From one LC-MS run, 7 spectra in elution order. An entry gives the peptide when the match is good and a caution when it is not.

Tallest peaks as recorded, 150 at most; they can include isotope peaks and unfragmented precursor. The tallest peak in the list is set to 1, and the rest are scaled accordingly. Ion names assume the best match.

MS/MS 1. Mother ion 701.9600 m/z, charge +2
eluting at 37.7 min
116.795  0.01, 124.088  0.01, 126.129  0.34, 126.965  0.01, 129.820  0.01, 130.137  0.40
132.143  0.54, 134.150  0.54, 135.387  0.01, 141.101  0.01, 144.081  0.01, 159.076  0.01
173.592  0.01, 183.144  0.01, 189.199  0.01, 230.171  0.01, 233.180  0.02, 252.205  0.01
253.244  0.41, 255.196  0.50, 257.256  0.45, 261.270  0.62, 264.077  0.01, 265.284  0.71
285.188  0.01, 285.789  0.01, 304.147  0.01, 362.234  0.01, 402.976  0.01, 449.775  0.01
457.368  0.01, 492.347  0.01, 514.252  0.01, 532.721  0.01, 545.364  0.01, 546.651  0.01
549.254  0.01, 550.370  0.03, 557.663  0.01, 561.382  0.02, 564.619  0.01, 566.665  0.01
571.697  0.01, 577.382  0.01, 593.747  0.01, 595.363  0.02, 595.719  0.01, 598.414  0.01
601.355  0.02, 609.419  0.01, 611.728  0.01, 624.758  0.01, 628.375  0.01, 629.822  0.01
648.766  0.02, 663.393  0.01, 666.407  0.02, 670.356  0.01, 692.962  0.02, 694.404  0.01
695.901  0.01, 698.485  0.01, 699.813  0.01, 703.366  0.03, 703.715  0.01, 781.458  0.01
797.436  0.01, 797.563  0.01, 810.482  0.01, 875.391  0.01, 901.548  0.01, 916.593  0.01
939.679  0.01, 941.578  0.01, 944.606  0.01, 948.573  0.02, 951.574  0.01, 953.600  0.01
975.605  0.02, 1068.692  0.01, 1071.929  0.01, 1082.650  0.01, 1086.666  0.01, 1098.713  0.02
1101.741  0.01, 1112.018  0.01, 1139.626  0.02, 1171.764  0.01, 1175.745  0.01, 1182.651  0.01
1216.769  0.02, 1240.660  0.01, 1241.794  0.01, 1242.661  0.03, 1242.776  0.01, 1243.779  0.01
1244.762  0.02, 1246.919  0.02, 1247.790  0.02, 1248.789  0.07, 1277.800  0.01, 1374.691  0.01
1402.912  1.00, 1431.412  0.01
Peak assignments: -
Candidate: unassigned
Precursor neutral mass: 1401.905 Da

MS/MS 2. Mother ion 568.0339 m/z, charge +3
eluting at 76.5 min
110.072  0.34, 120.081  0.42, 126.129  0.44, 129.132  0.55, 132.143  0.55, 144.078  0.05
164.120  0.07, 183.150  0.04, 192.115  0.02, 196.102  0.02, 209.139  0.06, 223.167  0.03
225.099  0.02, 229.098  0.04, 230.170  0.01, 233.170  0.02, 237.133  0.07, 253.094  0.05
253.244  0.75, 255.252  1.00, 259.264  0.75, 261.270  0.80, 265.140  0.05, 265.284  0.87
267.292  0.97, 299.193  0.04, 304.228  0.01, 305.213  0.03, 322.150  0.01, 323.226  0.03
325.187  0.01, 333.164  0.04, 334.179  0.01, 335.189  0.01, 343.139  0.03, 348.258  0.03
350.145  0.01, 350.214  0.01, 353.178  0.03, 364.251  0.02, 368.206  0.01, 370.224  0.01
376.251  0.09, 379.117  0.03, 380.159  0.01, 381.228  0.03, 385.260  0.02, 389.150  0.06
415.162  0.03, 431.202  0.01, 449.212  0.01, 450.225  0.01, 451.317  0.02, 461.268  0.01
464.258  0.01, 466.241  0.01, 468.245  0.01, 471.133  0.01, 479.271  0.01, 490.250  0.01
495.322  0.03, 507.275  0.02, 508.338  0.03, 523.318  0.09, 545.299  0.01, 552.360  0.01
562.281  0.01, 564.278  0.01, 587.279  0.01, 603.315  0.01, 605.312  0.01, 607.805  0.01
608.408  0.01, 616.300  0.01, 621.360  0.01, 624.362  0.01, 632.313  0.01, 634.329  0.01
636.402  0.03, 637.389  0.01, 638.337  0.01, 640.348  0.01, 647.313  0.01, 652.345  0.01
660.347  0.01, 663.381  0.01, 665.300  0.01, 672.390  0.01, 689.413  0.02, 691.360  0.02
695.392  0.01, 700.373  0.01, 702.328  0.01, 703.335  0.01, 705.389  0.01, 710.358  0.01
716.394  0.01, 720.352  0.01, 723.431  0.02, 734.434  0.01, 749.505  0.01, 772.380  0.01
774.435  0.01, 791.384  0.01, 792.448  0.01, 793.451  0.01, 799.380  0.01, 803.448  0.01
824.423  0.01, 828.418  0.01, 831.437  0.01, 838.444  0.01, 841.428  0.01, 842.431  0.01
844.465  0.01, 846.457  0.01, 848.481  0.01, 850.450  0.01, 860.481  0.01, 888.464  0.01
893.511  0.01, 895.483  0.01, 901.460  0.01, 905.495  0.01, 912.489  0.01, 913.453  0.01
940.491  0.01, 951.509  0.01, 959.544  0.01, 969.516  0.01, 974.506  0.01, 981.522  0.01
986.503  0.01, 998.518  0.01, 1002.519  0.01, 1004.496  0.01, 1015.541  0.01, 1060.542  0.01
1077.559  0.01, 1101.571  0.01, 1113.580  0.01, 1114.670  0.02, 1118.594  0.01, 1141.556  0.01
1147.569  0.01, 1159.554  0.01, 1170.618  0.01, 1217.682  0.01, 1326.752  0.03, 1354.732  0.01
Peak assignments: -
Candidate: no peptide assigned
Precursor neutral mass: 1701.080 Da

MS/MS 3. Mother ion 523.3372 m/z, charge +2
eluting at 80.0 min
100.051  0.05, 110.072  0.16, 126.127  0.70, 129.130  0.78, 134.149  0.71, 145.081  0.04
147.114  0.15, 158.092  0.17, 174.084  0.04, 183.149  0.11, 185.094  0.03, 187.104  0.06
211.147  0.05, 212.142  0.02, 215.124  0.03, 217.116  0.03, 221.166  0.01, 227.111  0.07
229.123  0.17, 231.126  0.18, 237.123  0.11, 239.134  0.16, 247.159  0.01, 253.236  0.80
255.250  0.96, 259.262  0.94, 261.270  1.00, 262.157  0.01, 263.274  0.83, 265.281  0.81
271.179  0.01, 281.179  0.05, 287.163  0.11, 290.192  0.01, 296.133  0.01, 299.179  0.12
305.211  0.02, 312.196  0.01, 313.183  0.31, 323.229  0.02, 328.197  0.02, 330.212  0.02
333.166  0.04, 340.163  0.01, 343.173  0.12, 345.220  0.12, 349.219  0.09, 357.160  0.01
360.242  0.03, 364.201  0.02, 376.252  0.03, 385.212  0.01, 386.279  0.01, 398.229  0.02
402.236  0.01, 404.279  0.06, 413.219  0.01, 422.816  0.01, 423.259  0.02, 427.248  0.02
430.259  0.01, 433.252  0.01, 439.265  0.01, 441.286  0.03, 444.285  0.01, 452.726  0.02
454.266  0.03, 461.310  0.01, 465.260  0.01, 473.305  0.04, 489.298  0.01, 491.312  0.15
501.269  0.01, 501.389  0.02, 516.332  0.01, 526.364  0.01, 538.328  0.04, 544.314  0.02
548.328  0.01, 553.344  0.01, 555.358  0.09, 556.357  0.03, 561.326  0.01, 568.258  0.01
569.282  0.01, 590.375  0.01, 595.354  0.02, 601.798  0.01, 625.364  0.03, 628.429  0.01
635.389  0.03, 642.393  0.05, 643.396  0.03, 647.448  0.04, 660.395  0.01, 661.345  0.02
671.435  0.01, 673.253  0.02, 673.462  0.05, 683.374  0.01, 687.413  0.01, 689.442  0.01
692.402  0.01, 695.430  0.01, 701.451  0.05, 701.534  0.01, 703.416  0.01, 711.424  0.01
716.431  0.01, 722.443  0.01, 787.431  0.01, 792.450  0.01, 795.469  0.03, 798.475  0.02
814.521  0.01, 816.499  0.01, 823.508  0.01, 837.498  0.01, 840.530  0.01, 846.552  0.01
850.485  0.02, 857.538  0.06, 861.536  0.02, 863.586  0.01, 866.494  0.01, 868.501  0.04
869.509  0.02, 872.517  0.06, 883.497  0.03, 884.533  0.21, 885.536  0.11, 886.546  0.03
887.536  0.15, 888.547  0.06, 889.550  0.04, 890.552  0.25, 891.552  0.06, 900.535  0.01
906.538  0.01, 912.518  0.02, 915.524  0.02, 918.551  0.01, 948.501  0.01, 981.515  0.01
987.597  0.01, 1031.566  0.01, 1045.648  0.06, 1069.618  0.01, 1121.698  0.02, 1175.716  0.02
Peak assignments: -
Candidate: unassigned
Precursor neutral mass: 1044.660 Da

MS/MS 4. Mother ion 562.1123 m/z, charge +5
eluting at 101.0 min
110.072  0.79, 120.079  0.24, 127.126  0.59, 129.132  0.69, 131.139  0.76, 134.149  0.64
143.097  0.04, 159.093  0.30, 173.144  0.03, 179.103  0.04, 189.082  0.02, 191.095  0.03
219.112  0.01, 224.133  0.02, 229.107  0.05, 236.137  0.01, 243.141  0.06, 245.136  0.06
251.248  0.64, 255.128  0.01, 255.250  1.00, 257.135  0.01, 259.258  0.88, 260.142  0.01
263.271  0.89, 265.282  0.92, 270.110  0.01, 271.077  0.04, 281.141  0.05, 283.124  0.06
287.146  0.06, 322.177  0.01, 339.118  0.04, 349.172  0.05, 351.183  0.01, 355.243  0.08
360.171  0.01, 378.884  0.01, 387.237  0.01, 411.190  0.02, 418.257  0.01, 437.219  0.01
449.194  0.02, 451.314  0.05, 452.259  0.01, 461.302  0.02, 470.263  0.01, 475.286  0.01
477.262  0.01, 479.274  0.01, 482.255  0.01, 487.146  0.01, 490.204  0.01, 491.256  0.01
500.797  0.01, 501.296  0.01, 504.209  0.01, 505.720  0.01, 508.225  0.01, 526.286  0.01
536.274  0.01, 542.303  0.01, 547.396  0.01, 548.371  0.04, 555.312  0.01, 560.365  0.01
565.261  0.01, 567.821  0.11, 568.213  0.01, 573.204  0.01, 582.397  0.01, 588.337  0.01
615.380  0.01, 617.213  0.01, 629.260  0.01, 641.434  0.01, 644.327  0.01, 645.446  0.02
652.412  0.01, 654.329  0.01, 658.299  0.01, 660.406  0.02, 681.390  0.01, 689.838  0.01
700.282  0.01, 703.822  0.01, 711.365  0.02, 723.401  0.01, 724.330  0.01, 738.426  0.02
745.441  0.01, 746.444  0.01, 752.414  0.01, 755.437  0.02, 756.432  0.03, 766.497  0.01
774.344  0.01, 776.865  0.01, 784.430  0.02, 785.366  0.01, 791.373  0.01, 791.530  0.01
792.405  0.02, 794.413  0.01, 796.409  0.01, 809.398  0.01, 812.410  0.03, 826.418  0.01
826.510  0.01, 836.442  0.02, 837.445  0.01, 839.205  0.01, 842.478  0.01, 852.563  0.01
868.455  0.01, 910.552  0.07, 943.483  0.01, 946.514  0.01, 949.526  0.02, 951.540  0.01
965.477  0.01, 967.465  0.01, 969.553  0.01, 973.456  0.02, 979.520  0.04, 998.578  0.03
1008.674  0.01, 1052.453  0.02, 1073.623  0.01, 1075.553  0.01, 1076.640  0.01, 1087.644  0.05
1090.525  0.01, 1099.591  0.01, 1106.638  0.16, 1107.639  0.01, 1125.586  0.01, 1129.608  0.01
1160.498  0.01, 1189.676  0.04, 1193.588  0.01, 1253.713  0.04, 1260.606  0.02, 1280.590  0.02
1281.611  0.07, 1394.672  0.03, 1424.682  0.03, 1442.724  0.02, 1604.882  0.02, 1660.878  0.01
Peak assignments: -
Candidate: none found
Precursor neutral mass: 2805.525 Da

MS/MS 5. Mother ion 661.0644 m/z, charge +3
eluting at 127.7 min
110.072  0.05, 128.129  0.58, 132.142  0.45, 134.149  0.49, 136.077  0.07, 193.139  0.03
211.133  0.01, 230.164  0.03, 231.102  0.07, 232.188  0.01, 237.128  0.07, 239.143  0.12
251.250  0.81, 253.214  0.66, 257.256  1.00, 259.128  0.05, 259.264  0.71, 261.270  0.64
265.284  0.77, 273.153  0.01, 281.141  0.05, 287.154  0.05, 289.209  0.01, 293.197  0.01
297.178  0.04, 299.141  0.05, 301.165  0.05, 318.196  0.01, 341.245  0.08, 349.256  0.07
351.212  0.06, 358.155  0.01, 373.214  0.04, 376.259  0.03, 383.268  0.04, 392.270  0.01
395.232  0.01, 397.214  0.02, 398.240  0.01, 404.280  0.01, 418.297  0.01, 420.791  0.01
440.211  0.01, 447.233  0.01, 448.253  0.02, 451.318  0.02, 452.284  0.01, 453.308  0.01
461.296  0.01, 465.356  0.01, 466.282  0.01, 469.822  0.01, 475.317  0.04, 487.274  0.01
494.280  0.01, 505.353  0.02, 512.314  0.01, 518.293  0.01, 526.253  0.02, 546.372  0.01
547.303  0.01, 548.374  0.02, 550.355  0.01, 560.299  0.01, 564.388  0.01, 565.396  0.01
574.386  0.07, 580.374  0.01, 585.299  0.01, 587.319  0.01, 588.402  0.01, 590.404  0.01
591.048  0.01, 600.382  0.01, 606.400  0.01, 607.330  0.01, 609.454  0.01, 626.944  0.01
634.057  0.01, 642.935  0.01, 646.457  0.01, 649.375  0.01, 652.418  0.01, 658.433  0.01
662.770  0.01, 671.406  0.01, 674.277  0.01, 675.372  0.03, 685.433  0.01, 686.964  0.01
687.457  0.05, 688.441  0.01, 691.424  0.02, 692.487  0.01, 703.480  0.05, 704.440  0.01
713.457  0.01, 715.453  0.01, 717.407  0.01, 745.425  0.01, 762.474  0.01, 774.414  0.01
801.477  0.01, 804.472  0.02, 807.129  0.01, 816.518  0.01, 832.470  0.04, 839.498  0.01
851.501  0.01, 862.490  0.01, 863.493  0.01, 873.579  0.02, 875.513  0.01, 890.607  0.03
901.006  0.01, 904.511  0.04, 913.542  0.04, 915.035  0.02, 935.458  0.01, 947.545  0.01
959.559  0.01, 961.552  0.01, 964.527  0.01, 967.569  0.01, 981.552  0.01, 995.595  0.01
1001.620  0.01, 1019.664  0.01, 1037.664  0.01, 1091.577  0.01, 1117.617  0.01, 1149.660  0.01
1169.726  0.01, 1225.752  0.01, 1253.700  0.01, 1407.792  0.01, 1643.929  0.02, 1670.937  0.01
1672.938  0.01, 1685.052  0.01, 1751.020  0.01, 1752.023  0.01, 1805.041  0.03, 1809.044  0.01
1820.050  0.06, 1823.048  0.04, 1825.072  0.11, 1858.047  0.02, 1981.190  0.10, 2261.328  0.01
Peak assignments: 128.129 reporter ion; 132.142 reporter ion; 134.149 reporter ion; 475.317 b2; 574.386 b3; 703.480 y3-NH3; 745.425 y10-NH3++; 804.472 a5; 832.470 b5; 873.579 y5-NH3; 890.607 y5; 1091.577 b7; 1407.792 y9
Candidate: (+304.21)-AVVEEMQGLLK(+304.21)R
Match confidence: doubtful
Precursor neutral mass: 1980.171 Da

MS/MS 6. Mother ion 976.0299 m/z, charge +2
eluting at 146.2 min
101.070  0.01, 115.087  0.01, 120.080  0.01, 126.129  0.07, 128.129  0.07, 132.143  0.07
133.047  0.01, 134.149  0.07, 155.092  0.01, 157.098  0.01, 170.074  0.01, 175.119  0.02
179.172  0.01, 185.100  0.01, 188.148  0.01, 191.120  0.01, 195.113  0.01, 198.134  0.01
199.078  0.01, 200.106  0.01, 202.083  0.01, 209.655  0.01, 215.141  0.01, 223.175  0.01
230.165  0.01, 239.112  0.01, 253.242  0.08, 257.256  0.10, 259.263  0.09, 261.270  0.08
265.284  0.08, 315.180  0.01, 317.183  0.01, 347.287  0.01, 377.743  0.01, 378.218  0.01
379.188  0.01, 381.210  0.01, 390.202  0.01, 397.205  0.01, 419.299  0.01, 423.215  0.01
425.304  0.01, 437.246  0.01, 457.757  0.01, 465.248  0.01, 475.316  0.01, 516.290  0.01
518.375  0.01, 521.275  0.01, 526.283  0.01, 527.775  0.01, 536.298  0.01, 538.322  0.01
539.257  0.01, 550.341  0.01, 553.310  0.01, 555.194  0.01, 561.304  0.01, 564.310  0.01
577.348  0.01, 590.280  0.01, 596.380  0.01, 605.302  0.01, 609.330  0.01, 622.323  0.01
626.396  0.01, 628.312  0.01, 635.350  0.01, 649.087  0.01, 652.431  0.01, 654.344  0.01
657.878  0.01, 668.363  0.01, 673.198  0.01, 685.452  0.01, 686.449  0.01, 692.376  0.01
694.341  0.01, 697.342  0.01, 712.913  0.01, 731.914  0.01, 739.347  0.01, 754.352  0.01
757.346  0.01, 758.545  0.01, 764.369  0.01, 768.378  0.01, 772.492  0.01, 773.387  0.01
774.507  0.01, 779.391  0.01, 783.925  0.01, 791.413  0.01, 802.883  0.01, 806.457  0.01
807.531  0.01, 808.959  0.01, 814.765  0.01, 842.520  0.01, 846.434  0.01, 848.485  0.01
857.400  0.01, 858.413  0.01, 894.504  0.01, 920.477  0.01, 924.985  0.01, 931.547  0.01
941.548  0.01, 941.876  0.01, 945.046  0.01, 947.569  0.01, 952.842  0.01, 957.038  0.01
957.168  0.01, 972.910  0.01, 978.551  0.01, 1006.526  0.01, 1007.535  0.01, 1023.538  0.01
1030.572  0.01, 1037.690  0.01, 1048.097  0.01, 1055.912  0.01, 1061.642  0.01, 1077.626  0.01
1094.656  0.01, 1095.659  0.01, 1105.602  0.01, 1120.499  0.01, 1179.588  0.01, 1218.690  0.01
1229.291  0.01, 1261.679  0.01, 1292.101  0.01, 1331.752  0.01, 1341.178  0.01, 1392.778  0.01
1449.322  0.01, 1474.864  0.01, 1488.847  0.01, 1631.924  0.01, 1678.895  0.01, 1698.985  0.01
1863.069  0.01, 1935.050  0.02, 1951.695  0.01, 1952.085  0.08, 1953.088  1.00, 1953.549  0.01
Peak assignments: -
Candidate: unknown
Precursor neutral mass: 1950.045 Da

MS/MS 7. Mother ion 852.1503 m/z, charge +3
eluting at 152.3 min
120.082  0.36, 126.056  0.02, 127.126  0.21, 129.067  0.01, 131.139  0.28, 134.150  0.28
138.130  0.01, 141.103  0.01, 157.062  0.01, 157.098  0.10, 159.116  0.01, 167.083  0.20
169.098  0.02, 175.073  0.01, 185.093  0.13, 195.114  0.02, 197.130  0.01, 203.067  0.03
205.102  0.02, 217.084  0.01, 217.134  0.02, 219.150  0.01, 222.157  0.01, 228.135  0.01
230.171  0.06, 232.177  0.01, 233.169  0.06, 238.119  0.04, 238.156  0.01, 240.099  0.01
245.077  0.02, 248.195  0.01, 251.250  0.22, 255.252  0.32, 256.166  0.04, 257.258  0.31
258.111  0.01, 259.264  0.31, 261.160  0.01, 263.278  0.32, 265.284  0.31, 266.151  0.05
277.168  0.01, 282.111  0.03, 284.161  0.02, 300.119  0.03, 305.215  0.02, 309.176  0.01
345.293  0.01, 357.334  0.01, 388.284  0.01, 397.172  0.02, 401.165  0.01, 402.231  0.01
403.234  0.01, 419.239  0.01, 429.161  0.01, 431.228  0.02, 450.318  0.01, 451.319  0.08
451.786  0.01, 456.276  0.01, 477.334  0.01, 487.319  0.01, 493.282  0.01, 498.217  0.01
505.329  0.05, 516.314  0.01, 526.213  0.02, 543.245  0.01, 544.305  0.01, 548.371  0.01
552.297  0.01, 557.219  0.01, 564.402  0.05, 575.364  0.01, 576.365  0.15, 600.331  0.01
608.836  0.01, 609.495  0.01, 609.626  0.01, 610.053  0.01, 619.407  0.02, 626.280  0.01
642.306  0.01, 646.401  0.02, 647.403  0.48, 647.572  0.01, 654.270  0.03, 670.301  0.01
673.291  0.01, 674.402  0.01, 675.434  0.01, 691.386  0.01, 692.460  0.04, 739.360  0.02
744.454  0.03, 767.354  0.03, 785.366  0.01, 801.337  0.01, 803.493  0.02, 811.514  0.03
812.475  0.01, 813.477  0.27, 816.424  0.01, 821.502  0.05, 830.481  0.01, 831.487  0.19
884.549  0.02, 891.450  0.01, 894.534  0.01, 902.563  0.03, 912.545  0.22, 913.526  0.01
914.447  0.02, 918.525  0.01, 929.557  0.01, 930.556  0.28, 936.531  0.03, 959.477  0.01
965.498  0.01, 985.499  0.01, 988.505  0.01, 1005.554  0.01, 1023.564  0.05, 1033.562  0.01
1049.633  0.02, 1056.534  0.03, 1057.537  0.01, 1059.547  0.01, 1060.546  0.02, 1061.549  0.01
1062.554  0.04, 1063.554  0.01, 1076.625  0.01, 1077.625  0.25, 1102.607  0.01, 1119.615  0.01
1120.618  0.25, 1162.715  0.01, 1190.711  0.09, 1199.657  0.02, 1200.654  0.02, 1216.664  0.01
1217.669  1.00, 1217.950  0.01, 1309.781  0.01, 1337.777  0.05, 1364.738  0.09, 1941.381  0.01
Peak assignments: -
Candidate: unassigned
Precursor neutral mass: 2553.429 Da

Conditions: The biological material was derived from Cricetulus griseus. Recorded for this sample: run type: fraction series; strain: CHO-K1 GS; material: cells; extract: tryptic peptides, high pH reversed-phase fraction; fraction: fraction 4. The digestion used trypsin. Spectra were acquired on timsTOF Pro.